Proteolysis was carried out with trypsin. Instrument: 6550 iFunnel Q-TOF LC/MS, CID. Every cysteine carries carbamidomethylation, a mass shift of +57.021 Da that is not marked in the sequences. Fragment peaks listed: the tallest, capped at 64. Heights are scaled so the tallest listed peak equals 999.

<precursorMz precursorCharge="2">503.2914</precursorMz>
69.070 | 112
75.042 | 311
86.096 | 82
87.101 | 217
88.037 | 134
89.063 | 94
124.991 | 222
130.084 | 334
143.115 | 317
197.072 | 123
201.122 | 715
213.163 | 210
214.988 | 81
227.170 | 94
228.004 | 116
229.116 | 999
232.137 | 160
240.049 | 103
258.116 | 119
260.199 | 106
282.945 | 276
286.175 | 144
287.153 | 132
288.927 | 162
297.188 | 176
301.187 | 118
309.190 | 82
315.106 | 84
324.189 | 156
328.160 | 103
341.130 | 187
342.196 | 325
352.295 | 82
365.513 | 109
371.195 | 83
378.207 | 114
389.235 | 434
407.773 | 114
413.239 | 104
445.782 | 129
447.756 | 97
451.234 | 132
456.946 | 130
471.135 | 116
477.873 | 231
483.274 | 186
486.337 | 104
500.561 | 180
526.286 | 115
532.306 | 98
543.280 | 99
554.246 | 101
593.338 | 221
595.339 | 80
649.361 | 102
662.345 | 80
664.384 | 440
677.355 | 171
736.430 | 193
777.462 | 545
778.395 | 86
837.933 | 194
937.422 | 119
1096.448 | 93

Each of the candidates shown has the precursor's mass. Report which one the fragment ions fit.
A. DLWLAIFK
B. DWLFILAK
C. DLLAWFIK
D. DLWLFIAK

C, i.e. DLLAWFIK. The b and y ions that match come to 4 for A, 1 for B, 9 for C and 4 for D.

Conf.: 95%
Ions assigned: [(86.096, "imm L/I"), (130.084, "y1-NH3"), (201.122, "a2"), (229.116, "b2"), (260.199, "y2"), (324.189, "b3-H2O"), (342.196, "b3"), (389.235, "y6 2+"), (413.239, "b4"), (445.782, "y7 2+"), (593.338, "y4"), (664.384, "y5"), (777.462, "y6")]